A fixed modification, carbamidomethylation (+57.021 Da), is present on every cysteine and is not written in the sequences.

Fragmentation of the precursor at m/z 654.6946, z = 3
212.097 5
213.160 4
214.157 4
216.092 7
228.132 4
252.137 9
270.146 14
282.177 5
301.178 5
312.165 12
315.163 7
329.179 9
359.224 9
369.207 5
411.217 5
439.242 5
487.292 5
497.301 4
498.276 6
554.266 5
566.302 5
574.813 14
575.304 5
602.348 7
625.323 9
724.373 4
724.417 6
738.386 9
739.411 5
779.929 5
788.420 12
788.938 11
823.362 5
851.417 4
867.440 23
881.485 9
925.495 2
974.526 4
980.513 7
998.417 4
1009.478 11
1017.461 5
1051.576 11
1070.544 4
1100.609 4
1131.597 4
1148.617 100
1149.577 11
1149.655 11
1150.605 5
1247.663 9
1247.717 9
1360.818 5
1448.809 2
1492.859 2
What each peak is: 625.323 -> y(5) | 738.386 -> y(6) +L | 867.440 -> y(7) +E | 980.513 -> y(8) +L | 1051.576 -> y(9) +A | 1148.617 -> y(10) +P | 574.813 -> y(10)(2+) | 1247.663 -> y(11) +V | 724.417 -> y(13)(2+) +SI | 788.420 -> y(14)(2+) +Q | 881.485 -> y(16)(2+) +SV | 1131.597 -> y(10)-17 | 566.302 -> y(10)-17(2+) | 779.929 -> y(14)-17(2+) | 270.146 -> b(3)-18 | 369.207 -> b(4)-18 | 213.160 -> internal IV
Peptide: ISSVQSIVPALELANQHR
Confidence: 99%
Other candidates: none close
Modifications: none; Monoisotopic mass: 1961.0694 Da; Cleavages seen: 10 of 17; Neutral mass: 1961.062 Da; Order taken from the database: I1-S2, S3-V4, S6-I7, A14-R18

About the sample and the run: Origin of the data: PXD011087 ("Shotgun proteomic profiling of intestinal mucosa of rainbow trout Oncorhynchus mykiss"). Source species: Oncorhynchus mykiss. The sample: material: posterior intestinal mucosa; treatment: mock exposure (sterile tryptic soya broth); time: 3 days post exposure; extract: FASP tryptic digest. Cleaved with trypsin. Acquisition instrument: TripleTOF 5600.